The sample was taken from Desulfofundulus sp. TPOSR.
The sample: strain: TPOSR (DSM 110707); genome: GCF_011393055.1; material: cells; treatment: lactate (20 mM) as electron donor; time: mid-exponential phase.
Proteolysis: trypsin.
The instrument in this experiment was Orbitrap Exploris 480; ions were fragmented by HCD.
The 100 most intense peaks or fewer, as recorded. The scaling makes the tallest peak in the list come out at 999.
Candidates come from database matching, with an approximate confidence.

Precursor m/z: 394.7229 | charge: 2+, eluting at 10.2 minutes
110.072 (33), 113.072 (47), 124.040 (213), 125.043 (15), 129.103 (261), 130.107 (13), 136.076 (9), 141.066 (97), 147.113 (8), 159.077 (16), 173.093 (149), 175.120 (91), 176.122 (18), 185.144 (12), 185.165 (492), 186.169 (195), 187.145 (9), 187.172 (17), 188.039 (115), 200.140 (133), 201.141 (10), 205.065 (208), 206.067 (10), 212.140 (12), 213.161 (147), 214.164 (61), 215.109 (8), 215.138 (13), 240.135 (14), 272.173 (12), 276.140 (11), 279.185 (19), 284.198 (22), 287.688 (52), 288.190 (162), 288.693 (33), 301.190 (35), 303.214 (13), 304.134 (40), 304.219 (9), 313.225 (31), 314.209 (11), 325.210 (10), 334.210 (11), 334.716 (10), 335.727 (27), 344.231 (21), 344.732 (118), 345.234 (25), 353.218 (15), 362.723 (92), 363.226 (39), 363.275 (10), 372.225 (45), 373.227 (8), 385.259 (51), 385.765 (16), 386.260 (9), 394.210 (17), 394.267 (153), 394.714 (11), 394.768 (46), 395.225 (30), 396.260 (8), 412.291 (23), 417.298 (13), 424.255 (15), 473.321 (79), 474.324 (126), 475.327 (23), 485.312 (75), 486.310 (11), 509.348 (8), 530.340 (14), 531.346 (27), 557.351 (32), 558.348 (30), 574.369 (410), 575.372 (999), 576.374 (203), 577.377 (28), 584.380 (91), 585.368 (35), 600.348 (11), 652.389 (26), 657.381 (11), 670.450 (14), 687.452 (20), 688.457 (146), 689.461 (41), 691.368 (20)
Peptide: GM(ox)VLAKPG
Certainty: 80%
Not ruled out: nothing close
Peaks accounted for: b2-CH4SO = 141.066, y2 = 173.093, b2 = 205.065, b2 isotope = 206.067, b3-CH4SO = 240.135, a3 = 276.140, y3 = 301.190, b3 = 304.134, b4-CH4SO = 353.218, precursor-CH4SO^2+ = 362.723, precursor-CH4SO^2+ isotope = 363.226, y4 = 372.225, y4 isotope = 373.227, b5-CH4SO = 424.255, y5 = 485.312, y5 isotope = 486.310, y6 = 584.380